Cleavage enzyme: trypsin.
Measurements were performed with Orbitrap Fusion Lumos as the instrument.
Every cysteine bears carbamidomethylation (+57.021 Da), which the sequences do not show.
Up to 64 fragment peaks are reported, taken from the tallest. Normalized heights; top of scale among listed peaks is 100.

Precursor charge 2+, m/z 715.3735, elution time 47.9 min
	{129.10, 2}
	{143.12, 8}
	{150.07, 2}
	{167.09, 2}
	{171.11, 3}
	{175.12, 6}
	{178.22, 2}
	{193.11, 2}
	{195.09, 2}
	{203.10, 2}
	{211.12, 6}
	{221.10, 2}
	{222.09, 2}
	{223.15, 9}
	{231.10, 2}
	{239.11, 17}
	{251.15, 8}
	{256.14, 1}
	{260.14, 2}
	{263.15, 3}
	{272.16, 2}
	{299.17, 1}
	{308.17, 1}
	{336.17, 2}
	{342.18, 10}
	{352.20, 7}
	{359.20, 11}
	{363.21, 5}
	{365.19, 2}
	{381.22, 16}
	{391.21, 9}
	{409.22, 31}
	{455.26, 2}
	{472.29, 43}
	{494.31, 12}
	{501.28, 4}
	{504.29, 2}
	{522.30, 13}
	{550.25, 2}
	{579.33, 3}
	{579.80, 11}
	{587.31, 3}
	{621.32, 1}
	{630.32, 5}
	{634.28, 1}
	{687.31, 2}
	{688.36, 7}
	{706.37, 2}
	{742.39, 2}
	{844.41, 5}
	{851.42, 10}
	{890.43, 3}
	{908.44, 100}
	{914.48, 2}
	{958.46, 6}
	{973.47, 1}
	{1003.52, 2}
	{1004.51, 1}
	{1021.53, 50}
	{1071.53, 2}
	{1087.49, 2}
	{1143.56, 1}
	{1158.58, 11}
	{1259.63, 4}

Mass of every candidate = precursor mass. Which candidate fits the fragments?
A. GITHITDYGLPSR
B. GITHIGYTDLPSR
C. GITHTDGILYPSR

GITHIGYTDLPSR, labeled B.

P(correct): 0.99
Matched peaks:
m/z 908.44: y(8)
m/z 1021.53: y(9)
m/z 472.29: y(4)
m/z 409.22: b(4)
m/z 239.11: internal-TH
m/z 381.22: a(4)
m/z 522.30: b(5)
m/z 494.31: a(5)
m/z 579.80: y(10)^2
m/z 1158.58: y(10)
m/z 359.20: y(3)
m/z 342.18: y(3)-17
m/z 851.42: y(7)
m/z 223.15: internal-HI-28
m/z 391.21: b(4)-18
m/z 143.12: a(2)
m/z 251.15: internal-HI
m/z 688.36: y(6)
m/z 352.20: internal-ITH
m/z 175.12: y(1)
m/z 211.12: internal-TH-28
m/z 958.46: b(9)
m/z 630.32: y(11)^2
m/z 1259.63: y(11)
m/z 171.11: b(2)
m/z 587.31: y(5)
m/z 579.33: b(6)
m/z 890.43: y(8)-18
m/z 706.37: prec-18^2
m/z 272.16: b(3)
m/z 336.17: y(6)-17^2
m/z 742.39: b(7)
m/z 1071.53: b(10)
m/z 504.29: b(5)-18
m/z 455.26: y(4)-17
m/z 221.10: internal-TH-18
m/z 1003.52: y(9)-18
m/z 1004.51: y(9)-17
m/z 621.32: y(11)-18^2
m/z 308.17: internal-HIG